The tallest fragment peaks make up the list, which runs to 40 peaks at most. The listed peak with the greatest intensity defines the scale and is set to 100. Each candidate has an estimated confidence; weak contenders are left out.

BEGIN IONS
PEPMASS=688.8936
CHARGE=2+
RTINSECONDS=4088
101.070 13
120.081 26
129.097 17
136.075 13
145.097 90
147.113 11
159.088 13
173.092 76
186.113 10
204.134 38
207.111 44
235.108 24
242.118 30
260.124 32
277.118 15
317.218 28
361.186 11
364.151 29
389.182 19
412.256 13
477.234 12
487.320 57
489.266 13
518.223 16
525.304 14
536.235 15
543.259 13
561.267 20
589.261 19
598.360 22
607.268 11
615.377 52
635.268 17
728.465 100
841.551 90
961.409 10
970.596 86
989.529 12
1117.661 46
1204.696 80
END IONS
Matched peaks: 147.113 y1 +K, 204.134 y2 +G, 317.218 y3 +L, 487.320 y5 +GL, 615.377 y6 +Q, 728.465 y7 +I, 841.551 y8 +I, 970.596 y9 +E, 1117.661 y10 +F, 1204.696 y11 +S, 173.092 b2 +TA, 260.124 b3 +S, 536.235 b5 +FE, 598.360 y6-NH3, 389.182 b4-H2O, 518.223 b5-H2O, 145.097 a2, 207.111 internal SF-CO, 235.108 internal SF, 277.118 internal FE, 364.151 internal SFE, 412.256 internal IIQG, 477.234 internal SFEI, 101.070 immonium Q, 120.081 immonium F
Best match: TASFEIIQGLLGK (secure)
Calculated mass: 1375.7711 Da; Precursor mass error: +1.1 ppm; Measured neutral mass: 1375.773 Da; Residues the ladder does not order: T1-A2, G9-L10

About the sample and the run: The digesting enzyme was trypsin.